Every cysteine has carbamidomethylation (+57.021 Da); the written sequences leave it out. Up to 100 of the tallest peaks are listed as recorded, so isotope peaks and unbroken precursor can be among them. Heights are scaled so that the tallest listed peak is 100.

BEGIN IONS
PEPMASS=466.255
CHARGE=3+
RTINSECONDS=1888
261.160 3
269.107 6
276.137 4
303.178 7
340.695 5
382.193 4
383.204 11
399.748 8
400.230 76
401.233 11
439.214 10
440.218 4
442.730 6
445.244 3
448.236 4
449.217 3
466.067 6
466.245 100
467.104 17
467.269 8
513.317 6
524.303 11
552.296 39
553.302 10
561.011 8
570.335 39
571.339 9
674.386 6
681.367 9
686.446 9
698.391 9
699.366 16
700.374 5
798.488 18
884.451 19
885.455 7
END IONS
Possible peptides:
#1 HMLGLFQGLPGAR	95%
Elemental formula: C63H101N19O15S; Calculated mass: 1395.7445 Da; Matched intensity: 62%; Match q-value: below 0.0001
Labelled peaks:
LF internal	261.160
b2	269.107
FQ internal	276.137
y3	303.178
b3	382.193
y4-NH3	383.204
y4	400.230
y4 M+1	401.233
b4	439.214
b4 M+1	440.218
b8++	442.730
y5	513.317
a5	524.303
b5	552.296
b5 M+1	553.302
y6	570.335
y6 M+1	571.339
b6-H2O	681.367
y7	698.391
b6	699.366
b6 M+1	700.374
b8	884.451
b8 M+1	885.455

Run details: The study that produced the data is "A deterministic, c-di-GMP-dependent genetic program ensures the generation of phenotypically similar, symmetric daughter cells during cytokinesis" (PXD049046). Sample organism: Myxococcus xanthus. Protease used: trypsin. Precursors were fragmented using HCD; instrument: Orbitrap Exploris 480.